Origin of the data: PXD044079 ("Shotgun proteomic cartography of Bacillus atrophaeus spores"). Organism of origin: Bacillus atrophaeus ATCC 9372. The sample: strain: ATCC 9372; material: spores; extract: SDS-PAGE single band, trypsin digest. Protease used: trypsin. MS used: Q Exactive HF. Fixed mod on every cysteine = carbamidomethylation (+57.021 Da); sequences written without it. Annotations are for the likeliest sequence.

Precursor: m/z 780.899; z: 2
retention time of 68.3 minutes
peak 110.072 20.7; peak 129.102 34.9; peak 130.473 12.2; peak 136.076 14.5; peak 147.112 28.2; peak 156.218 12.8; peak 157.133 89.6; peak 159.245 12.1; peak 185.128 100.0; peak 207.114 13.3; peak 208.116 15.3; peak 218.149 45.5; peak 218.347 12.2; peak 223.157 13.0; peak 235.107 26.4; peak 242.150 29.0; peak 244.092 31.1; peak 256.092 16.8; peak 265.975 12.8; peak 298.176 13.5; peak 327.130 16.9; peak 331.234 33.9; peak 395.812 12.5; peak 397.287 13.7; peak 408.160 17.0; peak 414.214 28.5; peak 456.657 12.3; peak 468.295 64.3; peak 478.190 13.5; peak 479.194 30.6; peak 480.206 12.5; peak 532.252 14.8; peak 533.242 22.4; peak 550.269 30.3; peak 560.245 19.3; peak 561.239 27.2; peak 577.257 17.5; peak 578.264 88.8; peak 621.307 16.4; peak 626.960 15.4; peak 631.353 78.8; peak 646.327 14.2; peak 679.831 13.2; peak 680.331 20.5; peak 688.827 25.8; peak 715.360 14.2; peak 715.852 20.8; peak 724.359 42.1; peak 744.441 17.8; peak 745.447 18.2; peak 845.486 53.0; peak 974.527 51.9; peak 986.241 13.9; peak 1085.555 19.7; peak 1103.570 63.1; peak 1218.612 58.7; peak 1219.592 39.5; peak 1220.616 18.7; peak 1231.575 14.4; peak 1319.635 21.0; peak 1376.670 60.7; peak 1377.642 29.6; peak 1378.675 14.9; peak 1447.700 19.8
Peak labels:
y1+ +K: 147.112
y2+ +A: 218.149
y3+ +L: 331.234
y4+ +H: 468.295
y5+ +Y: 631.353
y6+ +I: 744.441
y7+ +T: 845.486
y8+ +E: 974.527
y9+ +E: 1103.570
y10+ +D: 1218.612
y11+ +T: 1319.635
y12+ +G: 1376.670
y12++: 688.827
y13+ +A: 1447.700
y13++: 724.359
b2+ +LA: 185.128
b3+ +G: 242.150
y1-H2O+: 129.102
y9-H2O+: 1085.555
y12-H2O++: 679.831
y12-NH3++: 680.331
y13-H2O++: 715.360
y13-NH3++: 715.852
a2+: 157.133
internal-IYH: 414.214
immonium H: 110.072
immonium Y: 136.076
Proposed sequence: LAGTDEETIYHLAK - 0.99
Modifications: none; Chemical formula: C69H109N17O24; Theoretical neutral mass: 1559.7831 Da; Bonds covered: 13 of 13; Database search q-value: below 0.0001; Organism: Bacillus atrophaeus